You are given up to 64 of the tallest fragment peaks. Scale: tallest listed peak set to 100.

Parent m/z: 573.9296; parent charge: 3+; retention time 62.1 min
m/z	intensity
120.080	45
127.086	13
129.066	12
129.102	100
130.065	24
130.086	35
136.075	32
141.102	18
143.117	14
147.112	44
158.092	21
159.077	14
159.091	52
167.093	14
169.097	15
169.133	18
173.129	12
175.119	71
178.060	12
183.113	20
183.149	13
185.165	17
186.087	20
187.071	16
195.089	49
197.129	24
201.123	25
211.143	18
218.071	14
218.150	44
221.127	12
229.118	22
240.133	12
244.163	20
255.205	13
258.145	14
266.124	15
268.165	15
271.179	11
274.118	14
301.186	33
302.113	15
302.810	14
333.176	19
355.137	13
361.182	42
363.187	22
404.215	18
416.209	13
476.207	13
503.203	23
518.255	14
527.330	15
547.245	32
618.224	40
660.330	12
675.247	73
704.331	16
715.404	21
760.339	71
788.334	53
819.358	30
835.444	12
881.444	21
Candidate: RC(cam)ADDGLIDWNADAK, 99%
Matched intensity: 42%; Backbone bonds with an ion: 11 of 14; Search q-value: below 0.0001; From protein: Bifunctional polymyxin resistance protein ArnA (arnA, B4ETL7); Stretches of unproven order: R1-D4
Marked peaks:
129.10,y1-H2O
130.09,y1-NH3
147.11,y1
159.09,imm. W
167.09,y3^2+
201.12,y2-NH3
218.15,y2
333.18,y3
404.22,y4
503.20,b4
518.26,y5
618.22,b5
675.25,b6
704.33,y6
760.34,a7
788.33,b7
819.36,y7
Another precursor seems to contribute: EM(ox)LDHMADTLADGER (3+), giving y1 175.12, y3 361.18, y4 476.21, y5 547.25, y6 660.33

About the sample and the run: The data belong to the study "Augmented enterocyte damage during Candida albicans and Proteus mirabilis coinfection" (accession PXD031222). Species listed for the study: Candida albicans and Proteus mirabilis HI4320. Conditions of this sample: strain: HI4320; medium: KBM cell culture medium; treatment: none (unconditioned medium); time: 5 h. The proteins had been digested by trypsin. The instrument in this experiment was Q Exactive HF.